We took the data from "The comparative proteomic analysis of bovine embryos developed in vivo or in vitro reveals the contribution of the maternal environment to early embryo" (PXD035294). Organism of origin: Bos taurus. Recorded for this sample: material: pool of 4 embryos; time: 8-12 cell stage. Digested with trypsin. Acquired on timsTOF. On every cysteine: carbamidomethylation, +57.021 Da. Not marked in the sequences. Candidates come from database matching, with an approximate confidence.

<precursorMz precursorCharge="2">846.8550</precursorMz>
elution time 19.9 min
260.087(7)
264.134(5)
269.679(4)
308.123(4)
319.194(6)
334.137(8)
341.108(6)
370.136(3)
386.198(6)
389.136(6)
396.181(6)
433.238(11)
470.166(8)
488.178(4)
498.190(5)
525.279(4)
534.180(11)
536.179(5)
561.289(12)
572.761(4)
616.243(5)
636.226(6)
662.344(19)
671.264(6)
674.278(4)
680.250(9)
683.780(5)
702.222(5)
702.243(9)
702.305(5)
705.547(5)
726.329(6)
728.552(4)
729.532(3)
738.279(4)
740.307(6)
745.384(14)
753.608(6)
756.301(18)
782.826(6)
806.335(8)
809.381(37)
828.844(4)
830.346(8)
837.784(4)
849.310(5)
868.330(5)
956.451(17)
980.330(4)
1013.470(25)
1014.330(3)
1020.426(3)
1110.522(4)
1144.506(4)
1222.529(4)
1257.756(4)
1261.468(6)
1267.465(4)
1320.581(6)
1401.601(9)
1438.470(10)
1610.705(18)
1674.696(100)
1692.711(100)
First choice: QYSGDEGFM(ox)TQNTAK (99%)
Modifications: oxidation on M9
Error: -8.4 ppm
Intensity explained: 45%
Bond coverage: 9 of 14
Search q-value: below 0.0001
From protein: Unconventional myosin-Vb (MYO5B, A0A3Q1MKF2)
Protein positions: 1560-1574
Species: Bos taurus
Precursor neutral mass: 1691.695 Da
Marked peaks:
| m/z | ion |
|---|---|
| 260.087 | int(SGD) |
| 264.134 | a2 |
| 308.123 | int(YSG) |
| 319.194 | y3 |
| 334.137 | int(EGF) |
| 433.238 | y4 |
| 534.180 | b5-NH3 |
| 561.289 | y5 |
| 662.344 | y6 |
| 680.250 | b6 |
| 745.384 | y7-CH4SO |
| 782.826 | y14(2+) |
| 809.381 | y7 |
| 956.451 | y8 |
| 1013.470 | y9 |
| 1401.601 | y13 |
| 1692.711 | p |